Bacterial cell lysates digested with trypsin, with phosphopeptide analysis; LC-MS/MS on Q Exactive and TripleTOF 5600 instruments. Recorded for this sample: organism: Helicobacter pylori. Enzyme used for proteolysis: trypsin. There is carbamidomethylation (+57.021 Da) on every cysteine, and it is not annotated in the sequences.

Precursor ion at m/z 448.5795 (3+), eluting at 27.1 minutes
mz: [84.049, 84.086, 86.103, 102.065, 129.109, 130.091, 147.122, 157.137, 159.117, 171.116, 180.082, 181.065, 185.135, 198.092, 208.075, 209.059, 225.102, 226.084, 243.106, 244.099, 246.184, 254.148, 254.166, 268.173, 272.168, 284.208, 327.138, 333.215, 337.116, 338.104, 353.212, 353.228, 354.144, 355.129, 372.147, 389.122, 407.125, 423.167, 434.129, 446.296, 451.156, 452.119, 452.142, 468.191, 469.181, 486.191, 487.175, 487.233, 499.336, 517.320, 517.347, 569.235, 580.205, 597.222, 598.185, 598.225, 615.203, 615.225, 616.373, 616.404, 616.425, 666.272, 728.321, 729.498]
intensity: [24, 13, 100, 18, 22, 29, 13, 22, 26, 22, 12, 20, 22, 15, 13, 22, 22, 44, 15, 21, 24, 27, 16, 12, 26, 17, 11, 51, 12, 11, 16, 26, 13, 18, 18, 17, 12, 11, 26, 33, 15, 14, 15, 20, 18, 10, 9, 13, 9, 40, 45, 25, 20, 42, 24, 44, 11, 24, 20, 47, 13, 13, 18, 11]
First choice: QNENELVALSVK (confidence 0.99)
Theoretical neutral mass: 1342.7092 Da
Matched intensity: 40%
Organism: Helicobacter pylori
Observed mass: 1342.717 Da
Peak annotations: 130.091 -> y1-NH3 | 225.102 -> b2-H2O | 226.084 -> b2-NH3 | 243.106 -> b2 | 246.184 -> y2 | 333.215 -> y3 | 354.144 -> b3-H2O | 355.129 -> b3-NH3 | 372.147 -> b3 | 446.296 -> y4 | 468.191 -> b4-H2O | 469.181 -> b4-NH3 | 486.191 -> b4 | 487.175 -> internal NENE | 499.336 -> y5-H2O | 517.347 -> y5 | 597.222 -> b5-H2O | 598.225 -> b5-NH3 | 615.225 -> b5 | 616.404 -> y6 | 728.321 -> b6 | 729.498 -> y7